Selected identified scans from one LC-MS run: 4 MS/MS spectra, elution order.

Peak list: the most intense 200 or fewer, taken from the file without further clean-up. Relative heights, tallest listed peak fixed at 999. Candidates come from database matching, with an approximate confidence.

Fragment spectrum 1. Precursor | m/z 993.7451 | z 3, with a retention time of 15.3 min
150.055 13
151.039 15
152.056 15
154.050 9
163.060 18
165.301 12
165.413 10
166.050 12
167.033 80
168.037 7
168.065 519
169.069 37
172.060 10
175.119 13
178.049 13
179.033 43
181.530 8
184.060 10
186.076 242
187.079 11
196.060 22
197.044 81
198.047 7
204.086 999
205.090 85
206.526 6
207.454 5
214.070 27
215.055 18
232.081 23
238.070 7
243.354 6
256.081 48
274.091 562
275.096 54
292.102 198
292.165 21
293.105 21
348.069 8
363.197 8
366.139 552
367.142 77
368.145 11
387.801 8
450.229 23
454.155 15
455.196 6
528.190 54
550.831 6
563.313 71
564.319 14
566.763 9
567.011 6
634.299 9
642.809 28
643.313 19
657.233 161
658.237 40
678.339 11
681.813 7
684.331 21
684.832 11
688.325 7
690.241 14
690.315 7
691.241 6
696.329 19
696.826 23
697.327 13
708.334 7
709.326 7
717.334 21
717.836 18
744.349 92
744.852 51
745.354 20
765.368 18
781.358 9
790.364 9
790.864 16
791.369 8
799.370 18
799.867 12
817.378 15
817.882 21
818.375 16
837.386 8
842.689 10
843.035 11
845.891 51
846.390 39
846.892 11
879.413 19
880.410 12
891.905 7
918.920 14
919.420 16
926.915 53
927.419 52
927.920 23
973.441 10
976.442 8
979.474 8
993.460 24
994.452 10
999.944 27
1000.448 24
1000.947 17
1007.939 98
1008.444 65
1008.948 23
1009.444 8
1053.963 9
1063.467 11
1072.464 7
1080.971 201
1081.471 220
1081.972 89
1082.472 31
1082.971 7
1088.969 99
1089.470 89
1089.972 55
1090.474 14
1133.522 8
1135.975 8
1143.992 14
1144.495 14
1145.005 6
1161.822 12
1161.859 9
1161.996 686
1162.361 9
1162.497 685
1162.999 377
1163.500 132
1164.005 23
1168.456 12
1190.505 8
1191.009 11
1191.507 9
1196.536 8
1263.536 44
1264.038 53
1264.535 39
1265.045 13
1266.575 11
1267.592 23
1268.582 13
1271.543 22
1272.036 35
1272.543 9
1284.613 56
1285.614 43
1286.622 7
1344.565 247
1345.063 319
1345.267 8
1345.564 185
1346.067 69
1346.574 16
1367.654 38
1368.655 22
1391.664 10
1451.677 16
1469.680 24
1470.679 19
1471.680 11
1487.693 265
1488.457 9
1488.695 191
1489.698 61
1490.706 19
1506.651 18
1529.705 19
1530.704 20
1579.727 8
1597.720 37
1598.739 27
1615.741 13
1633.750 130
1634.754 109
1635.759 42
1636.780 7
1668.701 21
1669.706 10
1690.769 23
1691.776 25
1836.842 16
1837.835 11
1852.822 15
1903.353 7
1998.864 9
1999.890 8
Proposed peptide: YKN[+1694.6027]NSDISSTR, probability 90%
Calculated mass: 2978.2133 Da; Share of listed intensity explained: 53%; Neutral mass: 2978.213 Da; Residues the ladder does not order: Y1-K2, S8-T10
Peak annotations: 204.09: HexNAc, 274.09: NeuAc-H2O, 366.14: HexHexNAc, 168.07: HexNAc-2H2O, 1487.69: Y1, 186.08: HexNAc-H2O, 292.10: NeuAc, 1488.70: Y1 13C, 657.23: HexHexNAcNeuAc, 1633.75: Y1+Fuc, 1634.75: Y1+Fuc 13C, 1088.97: Y5(2+), 1007.94: Y4(2+), 744.35: Y1(2+), 1089.47: Y5(2+) 13C, 205.09: HexNAc 13C, 367.14: HexHexNAc 13C, 563.31: y5, 1008.44: Y4(2+) 13C, 1489.70: Y1 13C2, 1284.61: Y0, 1089.97: Y5(2+) 13C2, 528.19: Hex2HexNAc, 275.10: NeuAc-H2O 13C, 926.92: Y3(2+), 927.42: Y3(2+) 13C, 845.89: Y2(2+), 744.85: Y1(2+) 13C, 1285.61: Y0 13C, 1635.76: Y1+Fuc 13C2, 658.24: HexHexNAcNeuAc 13C, 846.39: Y2(2+) 13C, 169.07: HexNAc-2H2O 13C, 642.81: Y0(2+), 1691.78: Y2 13C, 1008.95: Y4(2+) 13C2, 450.23: y4, 1690.77: Y2, 927.92: Y3(2+) 13C2, 293.11: NeuAc 13C, 292.17: b2, 745.35: Y1(2+) 13C2, 643.31: Y0(2+) 13C, 879.41: y8, 1490.71: Y1 13C3, 765.37: y7, 1836.84: Y2+Fuc, 919.42: Y2+Fuc(2+) 13C, 818.38: b7-18 13C, 1852.82: Y3, 817.38: b7-18, 918.92: Y2+Fuc(2+), 1090.47: Y5(2+) 13C3, 564.32: y5 13C, 175.12: y1, 880.41: y8 13C, 846.89: Y2(2+) 13C2, 678.34: y6, 368.15: HexHexNAc 13C2, 187.08: HexNAc-H2O 13C, 1837.84: Y2+Fuc 13C, 1009.44: Y4(2+) 13C3, 1286.62: Y0 13C2

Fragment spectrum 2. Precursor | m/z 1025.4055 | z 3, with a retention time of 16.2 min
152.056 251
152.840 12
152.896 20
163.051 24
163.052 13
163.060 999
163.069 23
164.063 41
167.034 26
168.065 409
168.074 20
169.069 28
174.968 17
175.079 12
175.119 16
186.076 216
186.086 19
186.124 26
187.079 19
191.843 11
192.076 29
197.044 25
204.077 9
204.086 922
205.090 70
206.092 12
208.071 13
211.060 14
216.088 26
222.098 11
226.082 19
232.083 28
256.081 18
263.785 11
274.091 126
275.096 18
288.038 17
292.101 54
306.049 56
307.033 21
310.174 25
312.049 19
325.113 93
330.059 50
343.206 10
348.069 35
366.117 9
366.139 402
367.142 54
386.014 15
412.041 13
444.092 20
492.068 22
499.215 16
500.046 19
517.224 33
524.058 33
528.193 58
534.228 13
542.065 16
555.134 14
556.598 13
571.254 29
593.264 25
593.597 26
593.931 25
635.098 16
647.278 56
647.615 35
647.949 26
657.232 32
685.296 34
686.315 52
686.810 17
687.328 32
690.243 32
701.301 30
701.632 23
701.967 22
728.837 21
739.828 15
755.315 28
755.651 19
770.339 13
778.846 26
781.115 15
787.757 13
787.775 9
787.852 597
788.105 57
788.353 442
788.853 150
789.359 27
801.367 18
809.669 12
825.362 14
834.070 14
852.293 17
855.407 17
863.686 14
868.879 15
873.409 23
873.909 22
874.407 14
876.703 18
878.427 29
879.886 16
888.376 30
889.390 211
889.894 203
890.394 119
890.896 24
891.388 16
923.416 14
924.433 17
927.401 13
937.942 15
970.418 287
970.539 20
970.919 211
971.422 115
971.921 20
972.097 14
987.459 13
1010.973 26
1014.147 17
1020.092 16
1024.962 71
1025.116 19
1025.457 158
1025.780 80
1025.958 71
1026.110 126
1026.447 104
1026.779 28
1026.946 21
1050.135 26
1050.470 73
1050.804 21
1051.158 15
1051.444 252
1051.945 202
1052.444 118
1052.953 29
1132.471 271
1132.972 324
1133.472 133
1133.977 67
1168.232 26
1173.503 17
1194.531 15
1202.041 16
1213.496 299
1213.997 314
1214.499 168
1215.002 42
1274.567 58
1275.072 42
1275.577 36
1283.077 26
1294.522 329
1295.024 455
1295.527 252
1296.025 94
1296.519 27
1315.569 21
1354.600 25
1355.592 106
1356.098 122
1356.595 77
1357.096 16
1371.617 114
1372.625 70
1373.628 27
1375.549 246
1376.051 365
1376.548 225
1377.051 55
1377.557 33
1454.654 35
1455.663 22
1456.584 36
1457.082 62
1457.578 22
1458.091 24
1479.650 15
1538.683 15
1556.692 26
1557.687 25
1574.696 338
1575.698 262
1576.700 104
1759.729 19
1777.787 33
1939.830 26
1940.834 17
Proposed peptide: DTGKDAVNC[+57.0215]TYK with an N-glycan of about 1703 Da, composition not settled, probability 90%
Neutral mass: 3073.195 Da
Peak annotations: 204.09: HexNAc, 787.85: Y1(2+), 788.35: Y1(2+) 13C, 168.07: HexNAc-2H2O, 366.14: HexHexNAc, 1574.70: Y1, 1132.97: Y5(2+) 13C, 970.42: y8, 1132.47: Y5(2+), 1575.70: Y1 13C, 1051.44: Y4(2+), 186.08: HexNAc-H2O, 889.39: Y2(2+), 889.89: Y2(2+) 13C, 1051.95: Y4(2+) 13C, 788.85: Y1(2+) 13C2, 1133.47: Y5(2+) 13C2, 890.39: Y2(2+) 13C2, 1052.44: Y4(2+) 13C2, 971.42: y8 13C, 1371.62: Y0, 1576.70: Y1 13C2, 205.09: HexNAc 13C, 1372.63: Y0 13C, 1133.98: Y5(2+) 13C3, 528.19: Hex2HexNAc, 647.28: Y3(3+), 367.14: HexHexNAc 13C, 686.32: Y0(2+), 647.62: Y3(3+) 13C, 685.30: y5, 517.22: b5, 1777.79: Y2, 687.33: b7, 701.30: Y4(3+), 1052.95: Y4(2+) 13C3, 571.25: y4, 755.32: Y5(3+), 169.07: HexNAc-2H2O 13C, 1373.63: Y0 13C2, 789.36: Y1(2+) 13C3, 186.12: int. GK, 647.95: Y3(3+) 13C2, 1939.83: Y3, 593.60: Y2(3+) 13C, 593.26: Y2(3+), 310.17: y2, 593.93: Y2(3+) 13C2, 890.90: Y2(2+) 13C3, 701.63: Y4(3+) 13C, 701.97: Y4(3+) 13C2, 187.08: HexNAc-H2O 13C, 755.65: Y5(3+) 13C, 801.37: b8, 1940.83: Y3 13C, 855.41: y7, 686.81: Y0(2+) 13C, 499.22: b5-18, 206.09: HexNAc 13C2

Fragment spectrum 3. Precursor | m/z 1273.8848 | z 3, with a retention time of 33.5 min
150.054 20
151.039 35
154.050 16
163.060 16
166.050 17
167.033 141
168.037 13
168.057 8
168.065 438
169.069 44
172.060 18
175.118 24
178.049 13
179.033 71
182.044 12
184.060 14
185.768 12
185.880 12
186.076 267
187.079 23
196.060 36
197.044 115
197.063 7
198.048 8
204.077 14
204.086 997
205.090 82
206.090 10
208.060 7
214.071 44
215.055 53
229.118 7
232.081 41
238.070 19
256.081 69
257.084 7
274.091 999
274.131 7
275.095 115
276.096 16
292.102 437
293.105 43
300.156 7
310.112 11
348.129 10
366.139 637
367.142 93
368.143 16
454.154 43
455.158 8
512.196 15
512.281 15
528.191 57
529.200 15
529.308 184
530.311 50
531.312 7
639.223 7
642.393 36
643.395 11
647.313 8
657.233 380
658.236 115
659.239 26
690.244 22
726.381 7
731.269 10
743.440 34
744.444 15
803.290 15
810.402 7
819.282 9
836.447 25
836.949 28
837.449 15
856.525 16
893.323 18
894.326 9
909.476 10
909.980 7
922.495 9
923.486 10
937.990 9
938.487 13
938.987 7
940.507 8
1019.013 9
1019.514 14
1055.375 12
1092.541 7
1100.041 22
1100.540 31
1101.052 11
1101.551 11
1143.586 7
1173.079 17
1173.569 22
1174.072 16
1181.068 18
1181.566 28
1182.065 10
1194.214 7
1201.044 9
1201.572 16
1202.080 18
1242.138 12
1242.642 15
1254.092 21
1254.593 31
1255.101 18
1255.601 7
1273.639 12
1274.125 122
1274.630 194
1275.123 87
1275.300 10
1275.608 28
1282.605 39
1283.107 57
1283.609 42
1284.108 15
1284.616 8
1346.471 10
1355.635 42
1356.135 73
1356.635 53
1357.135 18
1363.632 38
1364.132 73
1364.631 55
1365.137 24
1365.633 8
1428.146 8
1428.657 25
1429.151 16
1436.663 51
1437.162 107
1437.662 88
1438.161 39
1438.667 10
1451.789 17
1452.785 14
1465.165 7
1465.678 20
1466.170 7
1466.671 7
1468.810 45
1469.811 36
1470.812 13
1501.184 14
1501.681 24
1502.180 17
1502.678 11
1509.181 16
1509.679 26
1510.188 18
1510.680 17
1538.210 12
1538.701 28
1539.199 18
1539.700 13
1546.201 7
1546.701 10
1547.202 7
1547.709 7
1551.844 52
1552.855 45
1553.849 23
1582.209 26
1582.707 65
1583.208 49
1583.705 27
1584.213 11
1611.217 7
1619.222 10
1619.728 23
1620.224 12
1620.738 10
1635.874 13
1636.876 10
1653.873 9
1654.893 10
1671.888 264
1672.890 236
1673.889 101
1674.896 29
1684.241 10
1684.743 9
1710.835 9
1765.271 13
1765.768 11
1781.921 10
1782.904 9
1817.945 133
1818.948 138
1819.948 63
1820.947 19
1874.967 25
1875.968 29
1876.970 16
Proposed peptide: VEAAQN[+2350.8304]LTLPGSLR, probability 90%
Calculated mass: 3818.6349 Da; Share of listed intensity explained: 65%; Neutral mass: 3818.633 Da; Residues the ladder does not order: V1-N6, P10-L13
Peak annotations: 274.09: NeuAc-H2O, 204.09: HexNAc, 366.14: HexHexNAc, 168.07: HexNAc-2H2O, 292.10: NeuAc, 657.23: HexHexNAcNeuAc, 186.08: HexNAc-H2O, 1671.89: Y1, 1672.89: Y1 13C, 529.31: y5, 1818.95: Y1+Fuc 13C, 1817.95: Y1+Fuc, 658.24: HexHexNAcNeuAc 13C, 275.10: NeuAc-H2O 13C, 1673.89: Y1 13C2, 367.14: HexHexNAc 13C, 205.09: HexNAc 13C, 1819.95: Y1+Fuc 13C2, 528.19: Hex2HexNAc, 530.31: y5 13C, 1468.81: Y0, 169.07: HexNAc-2H2O 13C, 293.11: NeuAc 13C, 642.39: y6, 1469.81: Y0 13C, 743.44: y7, 1100.54: Y4(2+) 13C, 1674.90: Y1 13C3, 1875.97: Y2 13C, 836.95: Y1(2+) 13C, 1181.57: Y5(2+) 13C, 659.24: HexHexNAcNeuAc 13C2, 836.45: Y1(2+), 1874.97: Y2, 175.12: y1, 187.08: HexNAc-H2O 13C, 1100.04: Y4(2+), 1820.95: Y1+Fuc 13C3, 1181.07: Y5(2+), 276.10: NeuAc-H2O 13C2, 1876.97: Y2 13C2, 368.14: HexHexNAc 13C2, 856.53: y8, 512.20: HexHexNAcFuc, 744.44: y7 13C, 512.28: y5-17, 837.45: Y1(2+) 13C2, 1470.81: Y0 13C2, 643.40: y6 13C, 1101.05: Y4(2+) 13C2, 1101.55: Y4(2+) 13C3, 1182.07: Y5(2+) 13C2, 923.49: b9-17, 531.31: y5 13C2

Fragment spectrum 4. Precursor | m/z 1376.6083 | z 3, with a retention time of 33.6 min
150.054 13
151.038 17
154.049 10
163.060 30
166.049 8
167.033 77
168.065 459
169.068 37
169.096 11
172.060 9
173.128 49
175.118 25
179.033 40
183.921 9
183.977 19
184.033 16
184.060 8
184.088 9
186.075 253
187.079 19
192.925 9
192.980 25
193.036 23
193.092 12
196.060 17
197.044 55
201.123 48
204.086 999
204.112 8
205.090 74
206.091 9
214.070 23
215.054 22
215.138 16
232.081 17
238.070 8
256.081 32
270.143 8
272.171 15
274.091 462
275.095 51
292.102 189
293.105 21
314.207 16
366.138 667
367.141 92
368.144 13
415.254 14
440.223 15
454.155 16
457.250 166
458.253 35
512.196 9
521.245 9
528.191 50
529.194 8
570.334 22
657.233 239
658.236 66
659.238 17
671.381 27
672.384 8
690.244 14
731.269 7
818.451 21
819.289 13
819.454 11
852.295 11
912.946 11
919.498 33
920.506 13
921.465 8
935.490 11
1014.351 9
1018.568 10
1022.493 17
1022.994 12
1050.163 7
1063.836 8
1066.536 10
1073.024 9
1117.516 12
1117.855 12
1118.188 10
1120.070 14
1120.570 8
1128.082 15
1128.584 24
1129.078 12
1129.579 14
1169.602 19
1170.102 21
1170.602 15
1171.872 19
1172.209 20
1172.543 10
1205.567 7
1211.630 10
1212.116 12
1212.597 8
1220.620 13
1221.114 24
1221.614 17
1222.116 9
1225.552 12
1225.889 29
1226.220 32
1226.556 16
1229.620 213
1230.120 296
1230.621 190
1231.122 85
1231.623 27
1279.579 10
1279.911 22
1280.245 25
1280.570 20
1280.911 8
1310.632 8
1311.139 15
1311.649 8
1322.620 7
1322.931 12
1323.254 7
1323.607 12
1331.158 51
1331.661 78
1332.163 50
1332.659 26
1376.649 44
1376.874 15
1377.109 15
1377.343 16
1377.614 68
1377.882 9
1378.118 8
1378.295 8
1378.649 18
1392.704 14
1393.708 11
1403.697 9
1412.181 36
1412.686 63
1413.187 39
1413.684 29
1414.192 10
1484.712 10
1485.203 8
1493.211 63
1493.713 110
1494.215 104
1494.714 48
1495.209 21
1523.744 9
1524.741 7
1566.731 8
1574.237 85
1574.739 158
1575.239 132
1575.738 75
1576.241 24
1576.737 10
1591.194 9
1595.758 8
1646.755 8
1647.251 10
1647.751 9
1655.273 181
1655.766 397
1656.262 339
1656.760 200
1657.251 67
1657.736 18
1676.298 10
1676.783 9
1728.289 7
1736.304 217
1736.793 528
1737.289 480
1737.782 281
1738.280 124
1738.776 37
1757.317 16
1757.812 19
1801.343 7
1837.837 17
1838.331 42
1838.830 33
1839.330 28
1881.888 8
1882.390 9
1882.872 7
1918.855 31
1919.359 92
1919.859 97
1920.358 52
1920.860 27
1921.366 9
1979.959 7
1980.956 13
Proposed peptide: TVLTPATNHMGN[+1872.6505]VTFTIPANR, probability 90%
Calculated mass: 4126.8033 Da; Share of listed intensity explained: 56%; Neutral mass: 4126.803 Da; Residues the ladder does not order: T1-V2, P5-H9, G11-V13, P18-N20
Peak annotations: 204.09: HexNAc, 366.14: HexHexNAc, 274.09: NeuAc-H2O, 168.07: HexNAc-2H2O, 1230.12: Y1(2+) 13C, 186.08: HexNAc-H2O, 657.23: HexHexNAcNeuAc, 1229.62: Y1(2+), 1230.62: Y1(2+) 13C2, 292.10: NeuAc, 457.25: y4, 1574.74: Y5(2+) 13C, 1575.24: Y5(2+) 13C2, 1493.71: Y4(2+) 13C, 1494.22: Y4(2+) 13C2, 367.14: HexHexNAc 13C, 1574.24: Y5(2+), 1231.12: Y1(2+) 13C3, 1331.66: Y2(2+) 13C, 1575.74: Y5(2+) 13C3, 205.09: HexNAc 13C, 658.24: HexHexNAcNeuAc 13C, 1412.69: Y3(2+) 13C, 1493.21: Y4(2+), 275.10: NeuAc-H2O 13C, 1331.16: Y2(2+), 1332.16: Y2(2+) 13C2, 528.19: Hex2HexNAc, 173.13: a2, 201.12: b2, 1494.71: Y4(2+) 13C3, 1413.19: Y3(2+) 13C2, 169.07: HexNAc-2H2O 13C, 1412.18: Y3(2+), 458.25: y4 13C, 919.50: y8, 1413.68: Y3(2+) 13C3, 671.38: y6, 1332.66: Y2(2+) 13C3, 175.12: y1, 1128.58: Y0(2+) 13C, 570.33: y5, 818.45: y7, 293.11: NeuAc 13C, 187.08: HexNAc-H2O 13C, 659.24: HexHexNAcNeuAc 13C2, 215.14: int. LT, 314.21: b3, 440.22: y4-17, 1128.08: Y0(2+), 1129.58: Y0(2+) 13C3, 415.25: b4, 920.51: y8 13C, 368.14: HexHexNAc 13C2, 1129.08: Y0(2+) 13C2, 169.10: int. PA, 935.49: b9, 819.45: y7 13C, 1066.54: b10, 521.25: int. PATNH, 206.09: HexNAc 13C2, 529.19: Hex2HexNAc 13C, 672.38: y6 13C, 270.14: int. TPA

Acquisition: Enzyme: trypsin. Precursors were fragmented using HCD.